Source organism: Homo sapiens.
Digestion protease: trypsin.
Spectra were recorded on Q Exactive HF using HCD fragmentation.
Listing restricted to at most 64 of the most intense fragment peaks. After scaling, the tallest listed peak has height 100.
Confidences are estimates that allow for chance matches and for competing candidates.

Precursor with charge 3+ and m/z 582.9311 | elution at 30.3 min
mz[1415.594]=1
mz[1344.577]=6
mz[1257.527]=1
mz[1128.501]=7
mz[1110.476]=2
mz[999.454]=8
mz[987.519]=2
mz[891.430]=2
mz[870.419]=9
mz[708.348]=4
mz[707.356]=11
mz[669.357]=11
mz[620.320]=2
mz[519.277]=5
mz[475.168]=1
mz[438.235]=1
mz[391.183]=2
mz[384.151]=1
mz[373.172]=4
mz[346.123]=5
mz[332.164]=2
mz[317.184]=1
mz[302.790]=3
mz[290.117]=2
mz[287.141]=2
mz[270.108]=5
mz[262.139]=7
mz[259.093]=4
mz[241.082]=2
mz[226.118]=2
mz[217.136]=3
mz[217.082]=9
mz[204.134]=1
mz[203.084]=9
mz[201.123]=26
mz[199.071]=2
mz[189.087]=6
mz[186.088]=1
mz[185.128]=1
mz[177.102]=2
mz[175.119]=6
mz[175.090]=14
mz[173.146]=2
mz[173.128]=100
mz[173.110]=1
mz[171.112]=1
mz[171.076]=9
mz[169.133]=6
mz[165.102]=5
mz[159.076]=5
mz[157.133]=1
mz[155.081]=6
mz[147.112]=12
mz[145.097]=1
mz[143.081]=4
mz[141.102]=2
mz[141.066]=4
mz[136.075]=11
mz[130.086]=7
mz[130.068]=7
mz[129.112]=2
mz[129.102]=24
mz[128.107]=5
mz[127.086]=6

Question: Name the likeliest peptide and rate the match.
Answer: SLMASEEEYSTKEDK
Probability: 99%

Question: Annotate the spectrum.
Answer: y1-H2O at 129.102 | y1-NH3 at 130.086 | immonium Y at 136.075 | AS-H2O internal at 141.066 | y1 at 147.112 | AS internal at 159.076 | ST-H2O internal at 171.076 | a2 at 173.128 | MA-CO internal at 175.090 | ST internal at 189.087 | SE-H2O internal at 199.071 | b2 at 201.123 | MA internal at 203.084 | SE internal at 217.082 | EE-H2O internal at 241.082 | EE internal at 259.093 | y2 at 262.139 | MAS internal at 290.117 | b3 at 332.164 | SEE internal at 346.123 | y3-H2O at 373.172 | y3 at 391.183 | SEEE internal at 475.168 | y4 at 519.277 | y5 at 620.320 | y6 at 707.356 | y7 at 870.419 | y8 at 999.454 | y9-H2O at 1110.476 | y9 at 1128.501 | y11 at 1344.577 | y12 at 1415.594

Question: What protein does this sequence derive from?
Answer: Isoform 2 of Tropomyosin beta chain (TPM2, P07951-2), residues 206 to 220 (not unique: other genes encoding it, 1).

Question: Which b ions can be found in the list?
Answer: b2 and b3.